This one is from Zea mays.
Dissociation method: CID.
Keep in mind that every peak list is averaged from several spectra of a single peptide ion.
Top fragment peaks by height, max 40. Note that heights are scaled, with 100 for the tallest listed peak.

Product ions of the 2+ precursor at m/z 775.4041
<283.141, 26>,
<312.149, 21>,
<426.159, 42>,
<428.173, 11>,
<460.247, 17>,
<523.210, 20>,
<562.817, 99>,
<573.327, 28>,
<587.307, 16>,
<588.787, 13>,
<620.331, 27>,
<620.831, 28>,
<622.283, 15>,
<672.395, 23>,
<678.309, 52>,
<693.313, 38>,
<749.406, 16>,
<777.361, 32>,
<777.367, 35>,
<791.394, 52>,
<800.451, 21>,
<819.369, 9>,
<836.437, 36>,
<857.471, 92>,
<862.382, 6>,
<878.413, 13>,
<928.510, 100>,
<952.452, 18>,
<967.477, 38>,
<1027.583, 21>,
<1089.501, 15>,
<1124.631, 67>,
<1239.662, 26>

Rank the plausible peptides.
{"FYDPVAGQVLLDGR": "firm, 99%"}

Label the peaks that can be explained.
- y4, 460.25
- y5, 573.33
- y6, 672.40
- y7, 800.45
- y8, 857.47
- y9, 928.51
- y10, 1027.58
- y11, 1124.63
- y11^2, 562.82
- y12, 1239.66
- y12^2, 620.33
- b3, 426.16
- b4, 523.21
- b5, 622.28
- b6, 693.31
- a2, 283.14
- DPV internal, 312.15
- y12^2 13C, 620.83

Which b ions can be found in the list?
b3, b4, b5 and b6.

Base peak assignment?
m/z 928.510 is assigned as y9, that is, the last 9 residues (AGQVLLDGR), charge 1+.

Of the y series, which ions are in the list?
y4, y5, y6, y7, y8, y9, y10, y11 and y12.

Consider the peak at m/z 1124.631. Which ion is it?
m/z 1124.631: y11, the last 11 residues (PVAGQVLLDGR), charge 1+.